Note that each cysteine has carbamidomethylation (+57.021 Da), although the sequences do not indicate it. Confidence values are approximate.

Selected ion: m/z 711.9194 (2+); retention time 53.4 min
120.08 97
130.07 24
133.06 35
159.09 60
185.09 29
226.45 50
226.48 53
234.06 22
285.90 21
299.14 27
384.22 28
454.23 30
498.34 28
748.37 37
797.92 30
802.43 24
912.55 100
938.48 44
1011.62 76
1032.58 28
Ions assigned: 185.09 is b(2); 299.14 is b(4); 498.34 is y(4); 912.55 is y(8); 1011.62 is y(9)
Ranked matches:
#1 SPGGLVTALEPLLR, 0.90
Mods: none
Molecular formula: C64H111N17O19
Calculated monoisotopic mass: 1421.8242 Da
Error: +0.0 ppm
Share of listed intensity explained: 31%
Backbone bonds with an ion: 5 of 13
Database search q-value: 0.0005
Precursor neutral mass: 1421.824 Da
Stretches of unproven order: S1-P2, T7-E10, P11-R14

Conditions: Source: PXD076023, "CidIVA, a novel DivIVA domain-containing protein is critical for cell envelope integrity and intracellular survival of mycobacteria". The study examines the function of DivIVA-domain proteins of Mycobacterium smegmatis, here the interaction partners of Msm5083 in lipid biogenesis. Anti-FLAG immunoprecipitates from a strain expressing 3XFLAG-tagged Msm5083 and from a control strain carrying the empty 3XFLAG vector, both grown 12 h, were compared in four biological replicates each. Experimental condition: organism: Mycobacterium smegmatis; material: cell lysate immunoprecipitate; treatment: anti-FLAG pull-down; time: 12 h growth. Proteolytic enzyme: trypsin. Fragmentation was carried out by HCD, with orbitrap as the instrument.